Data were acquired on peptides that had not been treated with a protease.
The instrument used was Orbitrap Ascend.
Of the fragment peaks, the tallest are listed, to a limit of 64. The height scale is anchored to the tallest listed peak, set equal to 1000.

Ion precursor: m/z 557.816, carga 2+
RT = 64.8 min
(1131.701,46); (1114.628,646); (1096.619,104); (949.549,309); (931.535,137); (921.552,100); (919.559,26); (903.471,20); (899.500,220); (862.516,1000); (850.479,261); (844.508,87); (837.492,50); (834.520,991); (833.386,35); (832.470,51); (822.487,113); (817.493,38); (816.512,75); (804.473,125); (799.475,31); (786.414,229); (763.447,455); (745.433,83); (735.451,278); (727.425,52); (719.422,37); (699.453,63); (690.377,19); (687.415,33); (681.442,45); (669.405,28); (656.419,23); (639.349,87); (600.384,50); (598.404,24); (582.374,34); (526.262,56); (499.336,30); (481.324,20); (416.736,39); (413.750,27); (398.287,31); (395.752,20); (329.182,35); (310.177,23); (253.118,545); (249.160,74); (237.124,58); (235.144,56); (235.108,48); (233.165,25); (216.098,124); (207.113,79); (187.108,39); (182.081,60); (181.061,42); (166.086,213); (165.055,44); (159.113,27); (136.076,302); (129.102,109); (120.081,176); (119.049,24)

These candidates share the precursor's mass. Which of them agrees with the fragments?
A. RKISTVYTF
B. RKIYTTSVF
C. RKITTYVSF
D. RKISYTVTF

C, sequence RKITTYVSF. Series b and y, matched ions: 3 for A, 5 for B, 8 for C and 3 for D.

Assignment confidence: 99%
Interpreted peaks: 120.081 -> imm F | 136.076 -> imm Y | 159.113 -> int(VS-CO) | 166.086 -> y1 | 187.108 -> int(VS) | 235.108 -> y2-H2O | 253.118 -> y2 | 398.287 -> b3 | 481.324 -> b4-H2O | 499.336 -> b4 | 582.374 -> b5-H2O | 600.384 -> b5 | 735.451 -> a6 | 745.433 -> b6-H2O | 763.447 -> b6 | 834.520 -> a7 | 844.508 -> b7-H2O | 862.516 -> b7 | 921.552 -> a8 | 931.535 -> b8-H2O | 949.549 -> b8 | 1114.628 -> precursor